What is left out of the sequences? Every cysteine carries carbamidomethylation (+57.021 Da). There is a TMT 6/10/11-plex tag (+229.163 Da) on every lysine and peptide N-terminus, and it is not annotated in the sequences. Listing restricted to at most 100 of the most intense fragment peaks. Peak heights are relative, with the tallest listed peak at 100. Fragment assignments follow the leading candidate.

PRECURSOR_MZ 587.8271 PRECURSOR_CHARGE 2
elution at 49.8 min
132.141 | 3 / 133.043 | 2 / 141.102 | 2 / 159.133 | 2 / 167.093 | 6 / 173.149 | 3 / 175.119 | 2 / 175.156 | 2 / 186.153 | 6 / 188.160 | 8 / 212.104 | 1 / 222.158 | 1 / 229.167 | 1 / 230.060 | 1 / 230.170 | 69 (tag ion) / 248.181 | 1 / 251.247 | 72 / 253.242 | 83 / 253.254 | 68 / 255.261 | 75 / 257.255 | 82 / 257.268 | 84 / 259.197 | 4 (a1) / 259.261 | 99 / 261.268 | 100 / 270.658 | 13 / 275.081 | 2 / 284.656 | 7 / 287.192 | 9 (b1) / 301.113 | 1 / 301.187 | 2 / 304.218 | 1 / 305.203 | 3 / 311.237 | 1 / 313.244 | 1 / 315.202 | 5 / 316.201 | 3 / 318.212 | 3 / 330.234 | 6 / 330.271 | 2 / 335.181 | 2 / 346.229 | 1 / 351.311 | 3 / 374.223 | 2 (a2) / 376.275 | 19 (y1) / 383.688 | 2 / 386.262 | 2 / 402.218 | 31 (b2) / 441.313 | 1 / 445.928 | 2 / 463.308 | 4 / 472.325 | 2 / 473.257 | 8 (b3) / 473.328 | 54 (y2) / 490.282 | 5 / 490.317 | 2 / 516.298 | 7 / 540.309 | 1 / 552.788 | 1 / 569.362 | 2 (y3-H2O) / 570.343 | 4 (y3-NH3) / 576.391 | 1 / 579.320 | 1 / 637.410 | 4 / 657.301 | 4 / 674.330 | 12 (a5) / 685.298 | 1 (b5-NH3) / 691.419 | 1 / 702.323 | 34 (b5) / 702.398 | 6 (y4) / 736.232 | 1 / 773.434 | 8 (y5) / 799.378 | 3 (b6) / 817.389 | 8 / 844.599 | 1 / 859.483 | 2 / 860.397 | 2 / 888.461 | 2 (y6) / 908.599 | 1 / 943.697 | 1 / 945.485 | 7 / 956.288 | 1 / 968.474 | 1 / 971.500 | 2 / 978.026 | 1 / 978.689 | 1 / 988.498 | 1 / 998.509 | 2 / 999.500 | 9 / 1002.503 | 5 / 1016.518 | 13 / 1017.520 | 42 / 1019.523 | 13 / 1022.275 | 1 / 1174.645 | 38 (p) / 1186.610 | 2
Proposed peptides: {"GDADNPK": 0.95}
Modified residues: only the fixed ones
Matched intensity: 25%
Bonds covered: 5 of 6
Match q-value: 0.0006
Protein match: DNA endonuclease RBBP8 (MGAL_10B029839, A0A8B6EYW9)
Precursor neutral mass: 1173.640 Da
Residues the ladder does not order: D4-N5

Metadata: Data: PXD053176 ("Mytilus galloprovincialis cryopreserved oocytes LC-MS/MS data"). The sample material stems from Mytilus galloprovincialis. Sample details: material: oocytes; multiplexed conditions: seawater control, DMSO 1.5 M, ethylene glycol 1.5 M, each cryoprotectant with flash freezing or monitored slow freezing; fraction: 2. Cleaved with trypsin. The instrument in this experiment was LTQ Orbitrap Elite.